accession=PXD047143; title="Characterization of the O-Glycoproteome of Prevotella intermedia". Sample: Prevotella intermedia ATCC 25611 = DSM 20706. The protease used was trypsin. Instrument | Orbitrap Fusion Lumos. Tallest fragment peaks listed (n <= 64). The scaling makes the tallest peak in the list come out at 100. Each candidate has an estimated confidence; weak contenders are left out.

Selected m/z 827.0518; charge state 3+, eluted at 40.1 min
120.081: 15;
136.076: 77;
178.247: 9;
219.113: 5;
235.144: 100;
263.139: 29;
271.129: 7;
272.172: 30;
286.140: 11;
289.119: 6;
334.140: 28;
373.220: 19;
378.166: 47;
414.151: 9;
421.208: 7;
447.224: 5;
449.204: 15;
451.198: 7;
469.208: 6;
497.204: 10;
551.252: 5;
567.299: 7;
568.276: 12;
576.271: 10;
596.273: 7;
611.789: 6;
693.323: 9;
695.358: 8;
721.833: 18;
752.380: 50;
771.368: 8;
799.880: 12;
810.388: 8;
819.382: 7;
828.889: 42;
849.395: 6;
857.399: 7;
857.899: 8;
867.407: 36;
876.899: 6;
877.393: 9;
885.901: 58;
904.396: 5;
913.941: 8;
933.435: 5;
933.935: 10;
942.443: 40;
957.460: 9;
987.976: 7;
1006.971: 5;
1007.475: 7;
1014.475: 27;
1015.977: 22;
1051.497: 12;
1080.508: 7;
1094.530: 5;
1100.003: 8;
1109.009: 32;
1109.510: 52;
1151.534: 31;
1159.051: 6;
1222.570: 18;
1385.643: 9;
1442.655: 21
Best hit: YVDAFIDGGVGYT(fo)HFNNAHTPR, probability 85%
Precursor error: -0.7 ppm | Share of listed intensity explained: 70% | Bond coverage: 13 of 21 | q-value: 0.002 | Residues the ladder does not order: Y1-V2, D7-G8, T13-N16, N17-H19, P21-R22
Labelled peaks:
120.08	imm(F)
136.08	imm(Y)
219.11	AF internal
235.14	a2
263.14	b2
272.17	y2
286.14	VDA internal
334.14	DAF internal
373.22	y3
378.17	b3
421.21	a4
447.22	DAFI internal
449.20	b4
568.28	a5
596.27	b5
611.79	y10^2+
693.32	y11^2+
695.36	y6
721.83	y12^2+
771.37	y13^2+
799.88	y14^2+
819.38	y15-18^2+
876.90	y16-18^2+
877.39	y16-17^2+
885.90	y16^2+
933.44	y17-18^2+
933.94	y17-17^2+
942.44	y17^2+
1006.97	y18-18^2+
1007.48	y18-18^2+ iso1
1015.98	y18^2+
1051.50	y19^2+
1100.00	y20-18^2+
1109.01	y20^2+
1109.51	y20^2+ iso1
1222.57	y10
1385.64	y11
1442.66	y12